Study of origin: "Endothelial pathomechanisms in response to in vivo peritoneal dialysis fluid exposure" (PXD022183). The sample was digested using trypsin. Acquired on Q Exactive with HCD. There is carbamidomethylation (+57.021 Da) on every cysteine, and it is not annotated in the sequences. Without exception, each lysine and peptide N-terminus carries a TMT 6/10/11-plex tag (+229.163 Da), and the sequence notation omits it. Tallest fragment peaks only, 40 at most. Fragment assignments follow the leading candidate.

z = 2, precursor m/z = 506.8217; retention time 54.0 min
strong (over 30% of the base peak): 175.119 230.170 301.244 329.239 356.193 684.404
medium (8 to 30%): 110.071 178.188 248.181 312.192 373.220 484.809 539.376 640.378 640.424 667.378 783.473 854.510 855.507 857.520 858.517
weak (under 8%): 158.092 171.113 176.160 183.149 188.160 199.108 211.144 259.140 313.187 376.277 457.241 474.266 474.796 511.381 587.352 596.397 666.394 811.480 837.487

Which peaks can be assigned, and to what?
y6 = 684.404, tag ion = 230.170, b1 = 329.239, a1 = 301.244, y1 = 175.119, y3-NH3 = 356.193, b4 = 640.424, b3 = 539.376, y3 = 373.220, internal PLT = 312.192, y6-NH3 = 667.378, y1-NH3 = 158.092, y2-NH3 = 259.140, internal TP = 199.108, y4 = 474.266, internal PL-CO = 183.149, internal PL = 211.144, y4-NH3 = 457.241, a3 = 511.381, y6-H2O = 666.394, y5 = 587.352, internal TP-CO = 171.113

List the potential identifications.
VPLTPTR
Probability: 0.99

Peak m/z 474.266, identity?
The ion at m/z 474.266 is y4, corresponding to the last 4 residues (TPTR), charge 1+.

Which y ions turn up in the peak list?
y1, y3, y4, y5 and y6.

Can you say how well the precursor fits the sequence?
m/z (calc) = 506.8213; error = +0.9 ppm.